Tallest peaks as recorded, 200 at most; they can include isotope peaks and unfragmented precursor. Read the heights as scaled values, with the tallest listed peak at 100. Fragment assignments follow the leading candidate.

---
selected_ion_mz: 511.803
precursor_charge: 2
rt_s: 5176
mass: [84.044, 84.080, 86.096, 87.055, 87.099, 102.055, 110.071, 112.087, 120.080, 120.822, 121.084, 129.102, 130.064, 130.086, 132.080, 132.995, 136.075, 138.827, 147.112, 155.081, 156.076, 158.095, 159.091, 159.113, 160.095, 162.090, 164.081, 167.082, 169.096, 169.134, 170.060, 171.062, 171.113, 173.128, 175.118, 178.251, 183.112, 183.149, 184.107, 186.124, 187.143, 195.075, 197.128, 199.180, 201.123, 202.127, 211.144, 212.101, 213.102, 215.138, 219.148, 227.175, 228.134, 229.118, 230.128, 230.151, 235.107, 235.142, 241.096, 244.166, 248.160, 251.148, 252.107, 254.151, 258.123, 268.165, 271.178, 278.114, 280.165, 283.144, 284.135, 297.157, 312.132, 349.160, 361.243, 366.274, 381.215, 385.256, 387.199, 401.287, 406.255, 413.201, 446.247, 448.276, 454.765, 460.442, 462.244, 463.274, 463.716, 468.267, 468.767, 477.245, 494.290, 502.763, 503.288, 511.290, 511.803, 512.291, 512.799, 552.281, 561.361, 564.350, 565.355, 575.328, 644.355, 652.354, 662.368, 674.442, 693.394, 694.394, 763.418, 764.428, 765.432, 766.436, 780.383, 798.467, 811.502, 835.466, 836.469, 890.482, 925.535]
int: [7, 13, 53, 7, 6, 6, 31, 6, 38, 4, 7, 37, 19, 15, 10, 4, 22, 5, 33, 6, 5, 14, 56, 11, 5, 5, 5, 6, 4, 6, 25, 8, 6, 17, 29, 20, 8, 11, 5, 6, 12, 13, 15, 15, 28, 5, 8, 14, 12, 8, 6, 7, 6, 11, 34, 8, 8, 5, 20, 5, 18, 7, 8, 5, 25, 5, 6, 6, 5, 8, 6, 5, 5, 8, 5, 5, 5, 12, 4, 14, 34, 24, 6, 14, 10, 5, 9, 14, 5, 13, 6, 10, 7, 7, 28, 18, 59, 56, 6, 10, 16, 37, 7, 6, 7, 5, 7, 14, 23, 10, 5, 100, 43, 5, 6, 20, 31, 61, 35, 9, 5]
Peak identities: 84.080: imm. K-NH3, 86.096: imm. L/I, 87.099: imm. L/I isotope, 112.087: imm. R-NH3, 120.080: imm. F, 121.084: imm. F isotope, 129.102: y(1)-H2O, 130.086: y(1)-NH3, 147.112: y(1), 155.081: b(2)-H2O, 230.151: y(2)-H2O, 248.160: y(2), 361.243: y(3), 448.276: y(4), 503.288: precursor-NH3++, 511.803: precursor++, 575.328: b(5), 644.355: b(6)-H2O, 662.368: b(6)
Ranking: {"TAFRVSLTK": 0.95}
Modifications: none; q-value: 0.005

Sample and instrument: Recorded for this sample: organism: Saccharomyces cerevisiae. Protease: trypsin. Fragmentation = HCD.